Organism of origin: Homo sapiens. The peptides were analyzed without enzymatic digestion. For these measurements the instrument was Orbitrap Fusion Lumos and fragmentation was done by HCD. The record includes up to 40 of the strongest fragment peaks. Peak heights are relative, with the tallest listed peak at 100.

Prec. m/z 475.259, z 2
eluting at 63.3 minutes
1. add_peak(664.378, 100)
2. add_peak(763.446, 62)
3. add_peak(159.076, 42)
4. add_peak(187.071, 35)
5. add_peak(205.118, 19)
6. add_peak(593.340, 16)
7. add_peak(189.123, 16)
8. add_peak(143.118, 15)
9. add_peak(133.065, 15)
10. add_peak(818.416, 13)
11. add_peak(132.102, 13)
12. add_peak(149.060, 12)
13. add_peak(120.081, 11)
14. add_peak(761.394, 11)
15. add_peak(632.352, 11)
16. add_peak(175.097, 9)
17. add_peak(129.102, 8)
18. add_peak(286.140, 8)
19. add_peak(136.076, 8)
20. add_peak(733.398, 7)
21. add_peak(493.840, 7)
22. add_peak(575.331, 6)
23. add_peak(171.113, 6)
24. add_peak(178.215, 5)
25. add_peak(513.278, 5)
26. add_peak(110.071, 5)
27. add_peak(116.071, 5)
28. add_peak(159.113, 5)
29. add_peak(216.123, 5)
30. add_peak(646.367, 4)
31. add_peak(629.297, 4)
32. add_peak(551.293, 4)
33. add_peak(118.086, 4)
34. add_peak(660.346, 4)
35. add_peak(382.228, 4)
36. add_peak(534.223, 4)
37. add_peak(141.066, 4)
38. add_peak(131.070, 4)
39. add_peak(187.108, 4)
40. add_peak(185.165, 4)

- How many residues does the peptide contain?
  Number of residues: 9.

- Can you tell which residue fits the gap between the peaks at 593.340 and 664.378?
  The interval measures 71.038 and matches alanine (A), residue mass 71.037.

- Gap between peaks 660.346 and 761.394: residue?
  The difference is 101.048, which corresponds to threonine (T), residue mass 101.048.

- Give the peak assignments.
  664.38 y6, 763.45 y7, 159.08 a2, 187.07 b2, 593.34 y5, 189.12 y2, 818.42 b8, 132.10 y1, 120.08 F immonium, 761.39 b7, 632.35 a6, 286.14 b3, 733.40 a7, 575.33 y5-H2O, 171.11 y2-H2O, 513.28 b5, 646.37 y6-H2O, 660.35 b6, 382.23 y7²⁺

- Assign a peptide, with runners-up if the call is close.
  DAVARFTGI (confident)

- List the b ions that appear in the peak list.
  b2, b3, b5, b6, b7 and b8.

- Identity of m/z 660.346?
  The identity of the m/z 660.346 peak is b6: the first 6 residues (DAVARF), charge 1+.